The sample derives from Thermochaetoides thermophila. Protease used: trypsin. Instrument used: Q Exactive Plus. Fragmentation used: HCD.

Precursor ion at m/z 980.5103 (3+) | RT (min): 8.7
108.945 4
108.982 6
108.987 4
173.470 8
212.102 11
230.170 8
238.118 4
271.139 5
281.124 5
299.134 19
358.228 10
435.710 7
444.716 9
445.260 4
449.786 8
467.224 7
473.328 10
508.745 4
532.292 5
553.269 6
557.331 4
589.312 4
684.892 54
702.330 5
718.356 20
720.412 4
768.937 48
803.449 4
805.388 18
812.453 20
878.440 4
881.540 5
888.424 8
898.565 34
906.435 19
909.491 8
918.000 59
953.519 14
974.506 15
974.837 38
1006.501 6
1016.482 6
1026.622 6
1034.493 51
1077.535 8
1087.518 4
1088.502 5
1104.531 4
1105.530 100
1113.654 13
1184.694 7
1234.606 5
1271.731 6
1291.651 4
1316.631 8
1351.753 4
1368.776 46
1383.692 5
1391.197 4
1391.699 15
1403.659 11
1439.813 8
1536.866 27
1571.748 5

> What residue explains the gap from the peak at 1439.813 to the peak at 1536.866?
The separation is 97.053, consistent with proline (P) at residue mass 97.053.

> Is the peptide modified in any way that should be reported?
Yes, the peptide carries a TMT 6/10/11-plex tag on the N-terminus and a TMT 6/10/11-plex tag on K25.

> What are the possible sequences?
[+229.1629]-QSSGESTQAPNSPAPSASQPATRPK[+229.1629], very high

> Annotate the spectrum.
internal PN 212.102
tag ion 230.170
internal PNS-H2O 281.124
internal PNS 299.134
b1 358.228
b2 445.260
y6²⁺ 449.786
internal PNSPA 467.224
y2 473.328
b3 532.292
y8²⁺ 557.331
b4 589.312
y11²⁺ 684.892
b5 718.356
y12²⁺ 720.412
y13²⁺ 768.937
y14-H2O²⁺ 803.449
b6 805.388
y14²⁺ 812.453
a7 878.440
y6-NH3 881.540
b7-H2O 888.424
y6 898.565
b7 906.435
y16-NH3²⁺ 909.491
y16²⁺ 918.000
y17²⁺ 953.519
precursor-H2O³⁺ 974.506
precursor-NH3³⁺ 974.837
a8 1006.501
b8-H2O 1016.482
y7 1026.622
b8 1034.493
a9 1077.535
b9-H2O 1087.518
b9-NH3 1088.502
b9 1105.530
y8 1113.654
y9 1184.694
y10 1271.731
y24²⁺ 1291.651
b11 1316.631
y11-NH3 1351.753
y11 1368.776
b12 1403.659
y12 1439.813
y13 1536.866
b14 1571.748

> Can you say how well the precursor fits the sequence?
The calculated m/z comes out at 980.5123, for an error of -2.0 ppm.